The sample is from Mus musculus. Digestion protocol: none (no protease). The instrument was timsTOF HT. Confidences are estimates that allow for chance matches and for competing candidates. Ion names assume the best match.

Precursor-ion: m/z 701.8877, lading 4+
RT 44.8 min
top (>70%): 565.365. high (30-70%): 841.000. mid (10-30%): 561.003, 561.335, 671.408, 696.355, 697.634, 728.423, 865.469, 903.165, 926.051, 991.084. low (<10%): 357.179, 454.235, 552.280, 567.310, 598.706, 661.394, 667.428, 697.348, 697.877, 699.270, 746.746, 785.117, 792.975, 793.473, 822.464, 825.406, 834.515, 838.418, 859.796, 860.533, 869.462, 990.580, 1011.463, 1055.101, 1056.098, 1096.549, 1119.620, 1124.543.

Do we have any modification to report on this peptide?
None to report.

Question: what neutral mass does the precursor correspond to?
2803.522 Da; that is (m/z − 1.00728) times 4.

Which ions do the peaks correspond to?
{"860.533": "y7", "565.365": "y9++ +LR", "671.408": "y11++ +PD", "728.423": "y12++ +N", "841.000": "y14++ +PK", "561.003": "y14+++", "598.706": "y15+++ +L", "926.051": "y16++ +G", "990.580": "y17++ +E", "1055.101": "y18++ +E", "1119.620": "y19++ +E", "746.746": "y19+++", "822.464": "y21+++ +NL", "865.469": "y22+++ +E", "903.165": "y23+++ +L", "454.235": "b4", "567.310": "b5 +L", "696.355": "b6 +E", "825.406": "b7 +E", "1011.463": "b9 +EG", "1124.543": "b10 +L", "838.418": "b15++", "1096.549": "a10", "697.634": "prec-NH3++++", "357.179": "int(LEN)", "552.280": "int(PKNPD)", "561.335": "y14+++ isotope", "991.084": "y17++ isotope"}

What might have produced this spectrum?
PLENLEEEGLPKNPDLRIAQLRFL
Confidence: 99%
Other candidates: none